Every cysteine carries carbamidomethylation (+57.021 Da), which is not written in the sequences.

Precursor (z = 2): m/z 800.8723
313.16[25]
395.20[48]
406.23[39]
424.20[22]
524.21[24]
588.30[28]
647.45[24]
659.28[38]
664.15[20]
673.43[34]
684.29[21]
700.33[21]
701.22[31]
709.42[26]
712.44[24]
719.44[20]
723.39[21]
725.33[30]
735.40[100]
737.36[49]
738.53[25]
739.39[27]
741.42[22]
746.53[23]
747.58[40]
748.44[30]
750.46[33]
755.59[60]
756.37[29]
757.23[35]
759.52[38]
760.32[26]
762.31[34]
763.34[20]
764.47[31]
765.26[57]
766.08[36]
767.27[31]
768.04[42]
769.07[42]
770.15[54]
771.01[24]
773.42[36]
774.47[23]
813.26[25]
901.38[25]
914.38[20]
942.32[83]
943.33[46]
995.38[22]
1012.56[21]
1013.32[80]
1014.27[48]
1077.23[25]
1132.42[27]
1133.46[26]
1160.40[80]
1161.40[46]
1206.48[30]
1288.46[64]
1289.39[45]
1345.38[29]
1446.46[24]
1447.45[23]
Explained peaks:
b7	942.32
b8	1013.32
b9	1160.40
b10	1288.46
b8 iso1	1014.27
b3	395.20
b9 iso1	1161.40
b7 iso1	943.33
b10 iso1	1289.39
y6	659.28
b11++	673.43
y10	1206.48
b11	1345.38
y5	588.30
a9	1132.42
y3	313.16
b6	813.26
b12	1446.46
b4	524.21
b12 iso1	1447.45
b8-H2O	995.38
y4-NH3	424.20
b5	684.29
Sequences that fit:
- R(+10)LDECEEAFQGTK(+8), secure, 99%
Chemical formula: C53[13C]12H103N13[15N]6O25S | Theoretical neutral mass: 1599.7318 Da | Precursor error: -1.1 ppm | Intensity explained: 41% | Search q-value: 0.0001 | Precursor neutral mass: 1599.730 Da | Residues the ladder does not order: R1-D3

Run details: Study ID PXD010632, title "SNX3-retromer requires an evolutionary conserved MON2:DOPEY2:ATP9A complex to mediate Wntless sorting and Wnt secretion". The sample comes from Homo sapiens. Experimental condition: strain: RPE-1; material: cell lysate; extract: GFP nanotrap immunoprecipitation; silac channels: GFP (light), GFP-SNX3 (medium), GFP-SNX12 (heavy). Proteins were cut into peptides with trypsin. Acquisition: CID on LTQ Orbitrap Velos. Low-resolution MS/MS; allow 0.5 m/z on fragment masses.